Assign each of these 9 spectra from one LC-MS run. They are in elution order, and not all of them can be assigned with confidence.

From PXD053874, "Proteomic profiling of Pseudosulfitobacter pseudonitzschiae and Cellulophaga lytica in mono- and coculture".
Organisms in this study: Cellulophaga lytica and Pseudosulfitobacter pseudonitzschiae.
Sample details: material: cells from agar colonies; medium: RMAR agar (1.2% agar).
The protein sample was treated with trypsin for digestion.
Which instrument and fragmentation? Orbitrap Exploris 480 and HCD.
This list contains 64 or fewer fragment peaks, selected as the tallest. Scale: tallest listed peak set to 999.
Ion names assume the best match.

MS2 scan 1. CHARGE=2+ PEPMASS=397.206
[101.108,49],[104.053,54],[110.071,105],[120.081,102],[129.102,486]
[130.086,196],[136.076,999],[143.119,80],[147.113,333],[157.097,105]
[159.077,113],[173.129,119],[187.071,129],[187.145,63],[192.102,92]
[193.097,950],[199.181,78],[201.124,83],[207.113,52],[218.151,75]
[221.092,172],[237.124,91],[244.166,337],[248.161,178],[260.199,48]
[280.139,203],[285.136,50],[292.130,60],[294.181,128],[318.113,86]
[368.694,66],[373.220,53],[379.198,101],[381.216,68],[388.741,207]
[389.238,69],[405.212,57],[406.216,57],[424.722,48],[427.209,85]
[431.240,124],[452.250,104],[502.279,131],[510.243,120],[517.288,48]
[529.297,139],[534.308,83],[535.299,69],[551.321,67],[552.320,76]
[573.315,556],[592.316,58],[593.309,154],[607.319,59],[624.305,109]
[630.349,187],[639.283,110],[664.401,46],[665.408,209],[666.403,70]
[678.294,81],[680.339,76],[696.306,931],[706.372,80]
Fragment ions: Imm-K = 101.108, Imm-H = 110.071, Imm-F = 120.081, y1-H2O = 129.102, y1-NH3 = 130.086, Imm-Y = 136.076, y1 = 147.113, a2 = 193.097, b2 = 221.092, int. AAH = 280.139, b3 = 292.130, y2 = 294.181, y6 2+ = 368.694, int. AAHF = 427.209, y3 = 431.240, y4 = 502.279, y5 = 573.315
Putative peptide: GYAAHFK [0.95]
PTMs: none | Formula: C38H52N10O9 | Cleavages seen: 6 of 6 | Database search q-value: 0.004 | Measured neutral mass: 792.397 Da | Residues whose order the peaks leave open: none
Probably mixed in: VGEMMTK (2+), giving b2 = 157.097, y2 = 248.161, y3 = 379.198, y4 = 510.243, y5 = 639.283, y6 = 696.306

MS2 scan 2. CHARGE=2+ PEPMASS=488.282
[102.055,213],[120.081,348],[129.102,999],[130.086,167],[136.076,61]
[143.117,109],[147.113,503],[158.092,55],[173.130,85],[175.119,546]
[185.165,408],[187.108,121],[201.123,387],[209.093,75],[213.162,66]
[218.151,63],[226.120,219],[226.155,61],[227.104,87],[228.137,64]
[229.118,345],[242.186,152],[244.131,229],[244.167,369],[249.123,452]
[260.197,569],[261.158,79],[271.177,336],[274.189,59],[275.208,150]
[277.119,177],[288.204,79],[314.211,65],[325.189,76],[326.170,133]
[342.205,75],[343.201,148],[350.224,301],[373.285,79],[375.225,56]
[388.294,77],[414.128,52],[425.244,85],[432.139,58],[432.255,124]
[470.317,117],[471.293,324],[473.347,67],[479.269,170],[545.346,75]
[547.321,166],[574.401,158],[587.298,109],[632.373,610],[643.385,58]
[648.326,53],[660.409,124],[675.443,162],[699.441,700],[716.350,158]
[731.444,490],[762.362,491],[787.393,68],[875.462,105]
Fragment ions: Imm-E = 102.055, Imm-F = 120.081, y1-H2O = 129.102, y1-NH3 = 130.086, y1 = 147.113, a2 = 249.123, y2 = 275.208, b2 = 277.119, int. PEV = 326.170, y6 2+ = 350.224, y4 = 473.347, precursor-H2O 2+ = 479.269, y6 = 699.441
Putative peptide: FEPEVVKK [0.60]
Measured neutral mass: 974.549 Da

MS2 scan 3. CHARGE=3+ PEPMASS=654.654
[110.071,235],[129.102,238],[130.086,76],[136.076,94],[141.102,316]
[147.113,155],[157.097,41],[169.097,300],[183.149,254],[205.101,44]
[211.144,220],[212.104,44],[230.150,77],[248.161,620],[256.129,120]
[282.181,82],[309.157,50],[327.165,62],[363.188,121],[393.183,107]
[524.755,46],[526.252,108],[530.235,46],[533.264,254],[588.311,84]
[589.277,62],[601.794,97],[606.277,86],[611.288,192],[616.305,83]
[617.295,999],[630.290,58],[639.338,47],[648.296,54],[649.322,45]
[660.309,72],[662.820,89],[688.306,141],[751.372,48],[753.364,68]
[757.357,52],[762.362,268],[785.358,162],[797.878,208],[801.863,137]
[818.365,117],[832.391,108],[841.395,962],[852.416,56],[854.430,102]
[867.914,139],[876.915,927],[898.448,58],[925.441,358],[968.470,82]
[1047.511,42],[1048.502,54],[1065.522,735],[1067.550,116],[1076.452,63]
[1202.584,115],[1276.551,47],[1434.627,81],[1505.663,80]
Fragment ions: no assignments
Putative peptide: unassigned
Measured neutral mass: 1960.940 Da
Part of the spectrum fits: LPASAGTYHPNTNLYDTK (3+), giving y1 = 147.113, b2 = 211.144, y2 = 248.161, b3 = 282.181, y3 = 363.188, y4 = 526.252, y5 = 639.338, y7 = 854.430, b9 = 898.448, y8 = 968.470, y9 = 1065.522, y10 = 1202.584

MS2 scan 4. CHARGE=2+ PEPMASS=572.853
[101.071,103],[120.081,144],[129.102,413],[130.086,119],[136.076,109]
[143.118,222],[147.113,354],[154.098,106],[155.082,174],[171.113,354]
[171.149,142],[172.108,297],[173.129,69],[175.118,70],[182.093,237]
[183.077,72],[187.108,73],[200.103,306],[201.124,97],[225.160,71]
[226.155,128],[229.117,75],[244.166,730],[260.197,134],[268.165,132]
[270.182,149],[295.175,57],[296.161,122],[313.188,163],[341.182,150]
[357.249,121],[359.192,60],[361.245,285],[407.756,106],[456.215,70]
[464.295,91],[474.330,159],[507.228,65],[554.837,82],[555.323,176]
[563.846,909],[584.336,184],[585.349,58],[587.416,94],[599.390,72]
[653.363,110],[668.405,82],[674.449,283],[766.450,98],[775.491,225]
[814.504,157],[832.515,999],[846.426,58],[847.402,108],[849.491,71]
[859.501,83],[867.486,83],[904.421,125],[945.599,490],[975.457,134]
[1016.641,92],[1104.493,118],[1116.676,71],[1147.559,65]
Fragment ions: a1 = 101.071, y1-H2O = 129.102, y1-NH3 = 130.086, y1 = 147.113, a2 = 172.108, b2-H2O = 182.093, b2-NH3 = 183.077, b2 = 200.103, b3-H2O = 295.175, b3-NH3 = 296.161, b3 = 313.188, y3 = 361.245, y7-H2O 2+ = 407.756, y8-H2O 2+ = 464.295, precursor-H2O 2+ = 563.846, b7-H2O = 766.450, y7-H2O = 814.504, y7 = 832.515, y8 = 945.599, y9 = 1016.641
Putative peptide: QAITLKELTK [0.85]
PTMs: none | Formula: C51H93N13O16 | Cleavages seen: 5 of 9 | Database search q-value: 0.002 | Measured neutral mass: 1143.691 Da | Residues whose order the peaks leave open: T4-E7, L8-T9

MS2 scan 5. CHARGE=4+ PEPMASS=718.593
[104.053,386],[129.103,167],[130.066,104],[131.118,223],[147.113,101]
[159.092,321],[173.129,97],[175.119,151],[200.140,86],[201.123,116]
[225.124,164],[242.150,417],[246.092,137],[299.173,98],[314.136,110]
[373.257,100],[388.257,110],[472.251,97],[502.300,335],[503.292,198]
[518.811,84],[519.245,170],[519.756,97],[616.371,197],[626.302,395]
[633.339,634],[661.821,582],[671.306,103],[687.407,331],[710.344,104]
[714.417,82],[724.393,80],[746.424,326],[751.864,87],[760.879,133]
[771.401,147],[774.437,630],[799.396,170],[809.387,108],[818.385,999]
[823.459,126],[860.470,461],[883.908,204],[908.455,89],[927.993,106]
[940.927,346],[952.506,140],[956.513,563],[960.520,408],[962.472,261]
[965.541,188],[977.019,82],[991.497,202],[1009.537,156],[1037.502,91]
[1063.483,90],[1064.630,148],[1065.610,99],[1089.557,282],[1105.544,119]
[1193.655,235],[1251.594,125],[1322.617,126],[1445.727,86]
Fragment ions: no assignments
Putative peptide: no confident match
Measured neutral mass: 2870.343 Da
Part of the spectrum fits: LQGPLAKGEAVEWSALDAAVK (3+), giving y1 = 147.113, b2 = 242.150, b3 = 299.173, y4 = 388.257, y7 = 687.407, y8 = 774.437, y9 = 960.520, b10 = 965.541, y10 = 1089.557, b12 = 1193.655, y14 = 1445.727

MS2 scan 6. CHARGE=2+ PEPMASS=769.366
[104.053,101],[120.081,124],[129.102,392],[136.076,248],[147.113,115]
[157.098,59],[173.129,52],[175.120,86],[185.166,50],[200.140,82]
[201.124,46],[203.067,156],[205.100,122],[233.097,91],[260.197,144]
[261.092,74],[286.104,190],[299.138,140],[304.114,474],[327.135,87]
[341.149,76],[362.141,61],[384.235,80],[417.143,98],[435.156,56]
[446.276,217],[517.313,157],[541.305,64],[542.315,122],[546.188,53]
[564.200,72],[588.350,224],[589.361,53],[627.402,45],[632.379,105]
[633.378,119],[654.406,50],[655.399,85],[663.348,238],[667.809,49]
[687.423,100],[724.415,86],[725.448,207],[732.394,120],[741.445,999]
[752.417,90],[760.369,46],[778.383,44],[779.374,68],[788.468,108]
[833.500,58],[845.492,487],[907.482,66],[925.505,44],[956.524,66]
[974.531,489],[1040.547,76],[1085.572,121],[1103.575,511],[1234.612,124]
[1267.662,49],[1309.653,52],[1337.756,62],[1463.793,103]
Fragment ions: no assignments
Putative peptide: unassigned
Measured neutral mass: 1536.717 Da

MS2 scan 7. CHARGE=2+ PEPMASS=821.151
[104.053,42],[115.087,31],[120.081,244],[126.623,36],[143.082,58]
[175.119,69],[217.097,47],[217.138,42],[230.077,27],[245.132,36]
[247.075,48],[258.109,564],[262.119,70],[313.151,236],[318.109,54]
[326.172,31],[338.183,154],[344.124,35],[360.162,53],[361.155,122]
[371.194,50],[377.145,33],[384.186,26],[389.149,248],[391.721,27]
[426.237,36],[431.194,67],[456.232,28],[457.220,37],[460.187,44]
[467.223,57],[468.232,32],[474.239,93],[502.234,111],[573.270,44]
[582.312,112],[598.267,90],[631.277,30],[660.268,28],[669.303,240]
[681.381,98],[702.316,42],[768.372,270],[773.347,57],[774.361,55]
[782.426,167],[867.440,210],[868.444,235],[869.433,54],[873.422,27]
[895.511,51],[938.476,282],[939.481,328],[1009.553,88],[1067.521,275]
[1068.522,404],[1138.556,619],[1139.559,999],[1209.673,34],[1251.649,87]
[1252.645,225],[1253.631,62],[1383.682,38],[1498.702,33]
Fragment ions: no assignments
Putative peptide: no confident match
Measured neutral mass: 1640.287 Da
Part of the spectrum fits: AADMIAEAVVAMEYR (2+), giving b2 = 143.082, y1 = 175.119, b3 = 258.109, y2 = 338.183, b4 = 389.149, y3 = 467.223, b5 = 502.234, b6 = 573.270, y4 = 598.267, y5 = 669.303, b7 = 702.316, y6 = 768.372, b8 = 773.347, y7 = 867.440, y8 = 938.476, y9 = 1067.521, y10 = 1138.556

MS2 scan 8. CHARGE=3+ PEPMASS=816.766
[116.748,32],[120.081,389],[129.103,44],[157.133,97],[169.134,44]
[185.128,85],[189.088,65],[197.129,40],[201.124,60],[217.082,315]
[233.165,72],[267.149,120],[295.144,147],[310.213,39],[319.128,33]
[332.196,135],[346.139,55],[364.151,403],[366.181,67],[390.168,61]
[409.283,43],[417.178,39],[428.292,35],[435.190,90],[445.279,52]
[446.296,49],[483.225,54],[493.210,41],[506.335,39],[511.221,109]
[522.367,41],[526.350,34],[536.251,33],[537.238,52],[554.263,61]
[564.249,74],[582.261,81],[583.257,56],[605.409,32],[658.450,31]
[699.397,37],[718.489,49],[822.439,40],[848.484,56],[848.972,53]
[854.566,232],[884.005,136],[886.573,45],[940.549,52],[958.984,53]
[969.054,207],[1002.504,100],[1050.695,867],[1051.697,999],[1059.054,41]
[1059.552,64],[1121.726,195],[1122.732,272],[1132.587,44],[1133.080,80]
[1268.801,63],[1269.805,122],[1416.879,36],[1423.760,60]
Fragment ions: no assignments
Putative peptide: unknown
Measured neutral mass: 2447.276 Da
Part of the spectrum fits: SEFFAPVPVLVLSVK (2+), giving b2 = 217.082, b3 = 364.151, y4 = 446.296, b4 = 511.221, y6 = 658.450, y8 = 854.566, y10 = 1050.695, y11 = 1121.726, y12 = 1268.801

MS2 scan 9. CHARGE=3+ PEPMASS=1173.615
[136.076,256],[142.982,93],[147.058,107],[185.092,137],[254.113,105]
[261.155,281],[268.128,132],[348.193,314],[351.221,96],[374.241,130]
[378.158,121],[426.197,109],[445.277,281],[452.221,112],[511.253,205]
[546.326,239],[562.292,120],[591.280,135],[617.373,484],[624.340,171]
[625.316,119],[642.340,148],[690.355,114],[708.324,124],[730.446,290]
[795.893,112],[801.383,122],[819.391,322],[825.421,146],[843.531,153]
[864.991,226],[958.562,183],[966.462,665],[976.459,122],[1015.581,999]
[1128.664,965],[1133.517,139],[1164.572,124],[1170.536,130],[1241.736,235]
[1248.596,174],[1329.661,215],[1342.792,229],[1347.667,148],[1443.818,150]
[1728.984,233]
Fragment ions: no assignments
Putative peptide: not identified
Measured neutral mass: 3517.823 Da